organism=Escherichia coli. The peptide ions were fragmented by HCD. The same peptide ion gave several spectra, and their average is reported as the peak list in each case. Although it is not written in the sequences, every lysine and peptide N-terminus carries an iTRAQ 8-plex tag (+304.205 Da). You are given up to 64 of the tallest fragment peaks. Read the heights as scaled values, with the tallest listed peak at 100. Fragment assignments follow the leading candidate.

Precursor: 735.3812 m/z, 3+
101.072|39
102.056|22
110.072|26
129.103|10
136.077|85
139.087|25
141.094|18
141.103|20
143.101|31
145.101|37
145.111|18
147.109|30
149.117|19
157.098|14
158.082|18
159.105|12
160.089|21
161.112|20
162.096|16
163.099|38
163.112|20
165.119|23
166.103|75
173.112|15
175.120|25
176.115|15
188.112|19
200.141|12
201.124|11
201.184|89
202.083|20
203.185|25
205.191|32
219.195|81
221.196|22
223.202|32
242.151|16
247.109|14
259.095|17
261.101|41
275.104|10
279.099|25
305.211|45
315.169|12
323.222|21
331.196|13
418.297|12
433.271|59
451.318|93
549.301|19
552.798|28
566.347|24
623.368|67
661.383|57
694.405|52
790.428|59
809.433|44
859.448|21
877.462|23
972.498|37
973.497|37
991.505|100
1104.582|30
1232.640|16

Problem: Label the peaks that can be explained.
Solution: imm Q = 101.072, imm E = 102.056, imm Y = 136.077, internal SN = 202.083, internal LQ = 242.151, internal YD = 279.099, cleaved tag = 305.211, internal SNL = 315.169, b1 = 433.271, y1 = 451.318, y2 = 566.347, y3 = 623.368, b3 = 661.383, y4 = 694.405, b4 = 790.428, y5 = 809.433, b5-H2O = 859.448, b5 = 877.462, y6 = 972.498, b6-H2O = 973.497, b6 = 991.505, b7 = 1104.582, b8 = 1232.640

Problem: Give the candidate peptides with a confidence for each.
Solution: QDIESNLQYDAGDK - secure

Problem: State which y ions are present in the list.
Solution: y1, y2, y3, y4, y5 and y6.

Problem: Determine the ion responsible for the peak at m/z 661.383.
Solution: The m/z 661.383 peak is b3, meaning the first 3 residues (QDI), charge 1+.

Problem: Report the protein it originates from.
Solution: Glutamine--fructose-6-phosphate aminotransferase [isomerizing] (glmS, P17169), residues 233 to 246.